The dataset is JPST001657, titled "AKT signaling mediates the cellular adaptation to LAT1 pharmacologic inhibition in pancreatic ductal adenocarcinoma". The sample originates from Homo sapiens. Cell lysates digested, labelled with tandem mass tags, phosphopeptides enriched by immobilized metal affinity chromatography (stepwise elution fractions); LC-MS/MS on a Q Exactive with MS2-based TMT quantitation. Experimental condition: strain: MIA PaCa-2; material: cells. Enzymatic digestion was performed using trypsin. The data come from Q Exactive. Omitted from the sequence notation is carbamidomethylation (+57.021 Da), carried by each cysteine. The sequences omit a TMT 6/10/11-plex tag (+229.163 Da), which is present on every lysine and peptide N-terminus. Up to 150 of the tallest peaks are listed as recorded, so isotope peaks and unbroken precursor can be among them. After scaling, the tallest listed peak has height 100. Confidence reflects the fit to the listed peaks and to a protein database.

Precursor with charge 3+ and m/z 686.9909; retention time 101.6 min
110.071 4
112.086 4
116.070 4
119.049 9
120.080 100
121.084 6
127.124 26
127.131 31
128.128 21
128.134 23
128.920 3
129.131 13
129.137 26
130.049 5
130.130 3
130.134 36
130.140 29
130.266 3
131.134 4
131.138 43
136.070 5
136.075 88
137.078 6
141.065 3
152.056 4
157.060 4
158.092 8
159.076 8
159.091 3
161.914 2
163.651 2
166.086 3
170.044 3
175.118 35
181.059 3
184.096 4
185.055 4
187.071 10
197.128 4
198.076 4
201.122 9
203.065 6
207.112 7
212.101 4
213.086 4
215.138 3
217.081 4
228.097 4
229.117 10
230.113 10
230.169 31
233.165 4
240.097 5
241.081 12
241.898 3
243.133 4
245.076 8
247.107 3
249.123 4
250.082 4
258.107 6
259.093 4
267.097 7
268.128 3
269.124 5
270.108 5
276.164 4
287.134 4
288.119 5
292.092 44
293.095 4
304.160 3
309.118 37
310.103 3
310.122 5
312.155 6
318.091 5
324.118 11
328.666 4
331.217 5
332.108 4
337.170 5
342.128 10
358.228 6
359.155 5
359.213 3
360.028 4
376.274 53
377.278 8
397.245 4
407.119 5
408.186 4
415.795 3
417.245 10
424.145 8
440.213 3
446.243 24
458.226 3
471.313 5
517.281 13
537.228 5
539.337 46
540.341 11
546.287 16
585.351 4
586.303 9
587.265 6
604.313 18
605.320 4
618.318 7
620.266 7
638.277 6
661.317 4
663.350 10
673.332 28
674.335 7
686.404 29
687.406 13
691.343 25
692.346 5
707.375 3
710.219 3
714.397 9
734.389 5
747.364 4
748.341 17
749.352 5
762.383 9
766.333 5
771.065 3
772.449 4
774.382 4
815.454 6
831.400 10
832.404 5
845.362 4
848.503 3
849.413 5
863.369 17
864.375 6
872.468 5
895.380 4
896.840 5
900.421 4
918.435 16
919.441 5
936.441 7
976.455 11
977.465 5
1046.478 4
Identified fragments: 175.118 -> y1 +R, 304.160 -> y2 +E, 417.245 -> y3 +L, 546.287 -> y4 +E, 661.317 -> y5 +D, 748.341 -> y6 +S, 863.369 -> y7 +D, 976.455 -> y8 +L, 331.217 -> b1 +T, 446.243 -> b2 +D, 517.281 -> b3 +A, 604.313 -> b4 +S, 691.343 -> b5 +S, 762.383 -> b6 +A, 849.413 -> b7 +S, 936.441 -> b8 +S, 158.092 -> y1-NH3, 287.134 -> y2-NH3, 845.362 -> y7-H2O, 586.303 -> b4-H2O, 673.332 -> b5-H2O, 831.400 -> b7-H2O, 918.435 -> b8-H2O, 663.350 -> a5, 734.389 -> a6, 318.091 -> int. DSD, 332.108 -> int. SDE, 112.086 -> immonium R-NH3, 120.080 -> immonium F, 230.169 -> tag ion, 127.124 -> reporter, 127.131 -> reporter, 128.128 -> reporter, 128.134 -> reporter, 129.131 -> reporter, 129.137 -> reporter, 130.130 -> reporter, 130.134 -> reporter, 130.140 -> reporter, 131.134 -> reporter, 131.138 -> reporter, 121.084 -> immonium F+i, 605.320 -> b4+i, 674.335 -> b5-H2O+i, 692.346 -> b5+i, 749.352 -> y6+i, 832.404 -> b7-H2O+i, 864.375 -> y7+i, 919.441 -> b8-H2O+i, 977.465 -> y8+i
Candidate peptides:
1. TDASSASSFLDSDELER (prob. 99%)
Formula: C82[13C]4H136N21[15N]O36
Calculated mass: 2057.9592 Da
Precursor error: -4.0 ppm
Intensity explained: 49%
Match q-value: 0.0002
Protein: RNA-binding protein 39 (RBM39, Q14498)
Residues: 330-346
Protein's organism: Homo sapiens
Residues the ladder does not order: none